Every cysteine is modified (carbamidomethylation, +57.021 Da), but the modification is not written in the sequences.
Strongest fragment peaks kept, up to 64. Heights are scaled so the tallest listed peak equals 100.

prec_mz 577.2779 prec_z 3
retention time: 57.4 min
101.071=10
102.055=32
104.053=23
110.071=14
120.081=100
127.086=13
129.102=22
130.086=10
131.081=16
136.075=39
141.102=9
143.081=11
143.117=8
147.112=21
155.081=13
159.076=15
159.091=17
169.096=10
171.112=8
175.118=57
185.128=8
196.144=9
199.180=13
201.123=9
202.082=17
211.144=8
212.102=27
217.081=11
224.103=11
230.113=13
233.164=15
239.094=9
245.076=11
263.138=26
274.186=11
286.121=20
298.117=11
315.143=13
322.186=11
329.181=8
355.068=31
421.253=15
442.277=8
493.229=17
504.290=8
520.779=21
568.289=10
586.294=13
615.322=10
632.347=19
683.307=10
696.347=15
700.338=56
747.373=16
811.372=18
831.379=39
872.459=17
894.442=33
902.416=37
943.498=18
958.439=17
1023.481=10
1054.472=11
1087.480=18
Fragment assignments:
mz,ion
175.118,y1 +R
274.186,y2 +V
421.253,y3 +F
568.289,y4 +M[Oxidation]
696.347,y5 +Q
811.372,y6 +D
958.439,y7 +F
1087.480,y8 +E
159.076,b2 +AS
230.113,b3 +A
329.181,b4 +V
504.290,y4-CH4SO
632.347,y5-CH4SO
747.373,y6-CH4SO
894.442,y7-CH4SO
1023.481,y8-CH4SO
212.102,b3-H2O
902.416,b9-NH3
131.081,a2
101.071,immonium Q
102.055,immonium E
104.053,immonium M
120.081,immonium F
Suggested sequence: ASAVSNIEFDQM[Oxidation]FVR, 0.99
PTMs: oxidation on M12; Precursor mass error: -1.3 ppm; Backbone bonds with an ion: 11 of 14; Source protein: Uncharacterized protein LOC116296163 isoform X1 (LOC116296163, A0A6P8I4Z4); Residues: 682-696; Neutral mass: 1728.812 Da; Order not fixed by the main ion series: A1-S2, S5-I7

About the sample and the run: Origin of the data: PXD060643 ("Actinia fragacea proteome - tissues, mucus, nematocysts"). Source organism: Actinia fragacea. Experimental condition: material: nematocysts; extract: SDT buffer protein extract, trypsin digest. The peptides come from proteins digested with trypsin. Measured on Q Exactive HF.